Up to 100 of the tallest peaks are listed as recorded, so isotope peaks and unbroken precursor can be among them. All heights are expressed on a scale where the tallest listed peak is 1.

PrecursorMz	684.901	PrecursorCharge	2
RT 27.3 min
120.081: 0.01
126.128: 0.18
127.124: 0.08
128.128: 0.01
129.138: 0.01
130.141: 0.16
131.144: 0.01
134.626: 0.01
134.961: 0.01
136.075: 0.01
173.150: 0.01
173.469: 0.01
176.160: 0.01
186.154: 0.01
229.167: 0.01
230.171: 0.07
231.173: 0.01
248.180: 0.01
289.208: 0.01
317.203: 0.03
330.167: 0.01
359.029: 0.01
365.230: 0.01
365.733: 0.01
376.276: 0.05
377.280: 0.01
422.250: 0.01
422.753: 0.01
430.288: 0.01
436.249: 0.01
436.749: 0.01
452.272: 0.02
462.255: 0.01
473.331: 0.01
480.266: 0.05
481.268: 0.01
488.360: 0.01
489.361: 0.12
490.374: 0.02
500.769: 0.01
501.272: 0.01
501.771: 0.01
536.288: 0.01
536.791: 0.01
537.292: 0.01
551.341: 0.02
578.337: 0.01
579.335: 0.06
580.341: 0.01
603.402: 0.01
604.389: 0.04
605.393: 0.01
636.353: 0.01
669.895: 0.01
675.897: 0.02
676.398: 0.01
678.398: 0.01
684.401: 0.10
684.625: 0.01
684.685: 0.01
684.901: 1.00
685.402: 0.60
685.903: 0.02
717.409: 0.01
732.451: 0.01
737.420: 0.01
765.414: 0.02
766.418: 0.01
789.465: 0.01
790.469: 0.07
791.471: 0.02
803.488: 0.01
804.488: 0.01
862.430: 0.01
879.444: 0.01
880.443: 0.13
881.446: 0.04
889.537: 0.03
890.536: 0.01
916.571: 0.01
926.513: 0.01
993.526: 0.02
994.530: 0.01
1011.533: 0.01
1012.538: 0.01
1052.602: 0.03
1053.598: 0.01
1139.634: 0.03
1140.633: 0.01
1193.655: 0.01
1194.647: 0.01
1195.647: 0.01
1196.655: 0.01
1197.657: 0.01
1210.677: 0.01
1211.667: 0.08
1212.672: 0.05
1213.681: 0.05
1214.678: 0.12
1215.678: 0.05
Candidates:
1) [+229.1629]-SYVWDLK[+229.1629]: 0.99
Modifications: a TMT 6/10/11-plex tag on the N-terminus and a TMT 6/10/11-plex tag on K7
Theoretical neutral mass: 1367.7855 Da
Precursor neutral mass: 1367.787 Da
Residues the ladder does not order: none
Peaks accounted for:
mz,ion
126.13,tag reporter
127.12,tag reporter
128.13,tag reporter
129.14,tag reporter
130.14,tag reporter
131.14,tag reporter
136.08,imm(Y)
230.17,tag ion
231.17,tag ion iso1
289.21,a1
317.20,b1
376.28,y1
377.28,y1 iso1
452.27,a2
462.26,b2-18
480.27,b2
481.27,b2 iso1
489.36,y2
551.34,a3
579.34,b3
580.34,b3 iso1
604.39,y3
605.39,y3 iso1
675.90,precursor-18^2
676.40,precursor-18^2 iso1
684.90,precursor^2
685.40,precursor^2 iso1
685.90,precursor^2 iso2
737.42,a4
765.41,b4
766.42,b4 iso1
790.47,y4
791.47,y4 iso1
862.43,b5-18
880.44,b5
881.45,b5 iso1
889.54,y5
890.54,y5 iso1
993.53,b6
994.53,b6 iso1
1052.60,y6
1053.60,y6 iso1

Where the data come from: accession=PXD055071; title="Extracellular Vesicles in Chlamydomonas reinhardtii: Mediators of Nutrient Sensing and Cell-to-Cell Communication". The sample material stems from Chlamydomonas reinhardtii. The sample: material: extracellular vesicles from culture medium. Enzymatic digestion was performed using trypsin. For these measurements the instrument was Orbitrap Fusion and fragmentation was done by HCD.